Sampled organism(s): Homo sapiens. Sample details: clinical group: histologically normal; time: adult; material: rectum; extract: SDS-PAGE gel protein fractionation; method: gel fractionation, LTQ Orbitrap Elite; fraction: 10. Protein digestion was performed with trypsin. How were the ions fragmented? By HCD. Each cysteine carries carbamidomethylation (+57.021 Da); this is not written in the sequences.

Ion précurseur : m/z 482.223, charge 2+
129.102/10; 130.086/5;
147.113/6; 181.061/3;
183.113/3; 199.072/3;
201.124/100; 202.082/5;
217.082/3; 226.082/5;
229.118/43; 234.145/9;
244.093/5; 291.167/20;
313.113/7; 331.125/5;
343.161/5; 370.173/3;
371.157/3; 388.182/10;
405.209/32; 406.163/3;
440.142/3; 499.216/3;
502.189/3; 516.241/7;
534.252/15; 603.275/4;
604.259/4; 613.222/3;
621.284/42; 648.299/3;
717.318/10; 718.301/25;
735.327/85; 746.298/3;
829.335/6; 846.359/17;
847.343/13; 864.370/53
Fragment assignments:
- 129.102: y1-H2O
- 130.086: y1-NH3
- 147.113: y1
- 199.072: int SE-H2O
- 201.124: a2
- 202.082: int NS
- 217.082: int SE
- 226.082: int EN-H2O
- 229.118: b2
- 234.145: y2
- 244.093: int EN
- 291.167: y3
- 313.113: int ENS-H2O
- 331.125: int ENS
- 343.161: b3
- 388.182: y4-NH3
- 405.209: y4
- 516.241: y5-H2O
- 534.252: y5
- 603.275: y6-H2O
- 604.259: y6-NH3
- 621.284: y6
- 717.318: y7-H2O
- 718.301: y7-NH3
- 735.327: y7
- 846.359: y8-H2O
- 847.343: y8-NH3
- 864.370: y8
First choice: VENSENGSK - high
PTMs: none; Calculated mass: 962.4305 Da; Explained intensity: 93%; Protein match: Myosin light chain kinase, smooth muscle (MYLK, Q15746); Residues: 1286-1294; Species: Homo sapiens